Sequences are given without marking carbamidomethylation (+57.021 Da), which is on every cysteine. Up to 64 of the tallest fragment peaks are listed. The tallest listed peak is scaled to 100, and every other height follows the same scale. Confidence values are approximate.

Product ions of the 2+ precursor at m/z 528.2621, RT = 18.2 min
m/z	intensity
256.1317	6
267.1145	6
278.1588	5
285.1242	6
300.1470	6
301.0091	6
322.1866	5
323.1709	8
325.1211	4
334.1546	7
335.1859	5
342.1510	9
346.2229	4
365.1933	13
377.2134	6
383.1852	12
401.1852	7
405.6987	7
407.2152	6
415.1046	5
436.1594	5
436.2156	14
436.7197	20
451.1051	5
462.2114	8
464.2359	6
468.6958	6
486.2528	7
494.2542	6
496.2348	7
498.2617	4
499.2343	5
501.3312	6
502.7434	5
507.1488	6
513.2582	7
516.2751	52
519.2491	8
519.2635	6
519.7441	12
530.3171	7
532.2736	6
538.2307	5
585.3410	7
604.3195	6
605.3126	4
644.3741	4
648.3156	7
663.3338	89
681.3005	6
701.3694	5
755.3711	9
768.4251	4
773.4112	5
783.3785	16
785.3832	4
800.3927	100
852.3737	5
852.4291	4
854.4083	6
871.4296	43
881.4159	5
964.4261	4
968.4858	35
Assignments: y2 +FR (322.19), y4 +GH (516.28), y5 +F (663.33), y6 +H (800.39), y7 +A (871.43), y7 2+ (436.22), y8 +P (968.49), b3 +SPA (256.13), b8 (881.42), y4-NH3 (499.23), y6-NH3 (783.38), y7-NH3 (854.41), p-H2O 2+ (519.26), p-NH3 2+ (519.74)
Candidate: SPAHFGHFR
Match confidence: 99%
Runners-up: none
Modified residues: none
Molecular formula: C49H66N16O11
Mass error: -0.0 ppm
Share of listed intensity explained: 55%
Bond coverage: 7 of 8
Protein match: Haloacid dehalogenase superfamily, subfamily IA (CCNA_03429, A0A0H3CEW8)
Location: 126-134
Protein's organism: Caulobacter vibrioides
Residues whose order the peaks leave open: G6-H7

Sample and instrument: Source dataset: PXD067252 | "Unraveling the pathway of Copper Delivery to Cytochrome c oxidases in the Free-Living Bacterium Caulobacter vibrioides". The sample originates from Caulobacter vibrioides NA1000. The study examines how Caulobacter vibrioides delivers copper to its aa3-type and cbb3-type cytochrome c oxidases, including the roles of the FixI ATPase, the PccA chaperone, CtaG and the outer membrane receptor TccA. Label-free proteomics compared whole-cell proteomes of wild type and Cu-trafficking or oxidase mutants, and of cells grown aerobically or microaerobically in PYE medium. Experimental condition: strain: NA1000; material: whole cells. The digest was prepared with trypsin. Instrument | timsTOF Pro.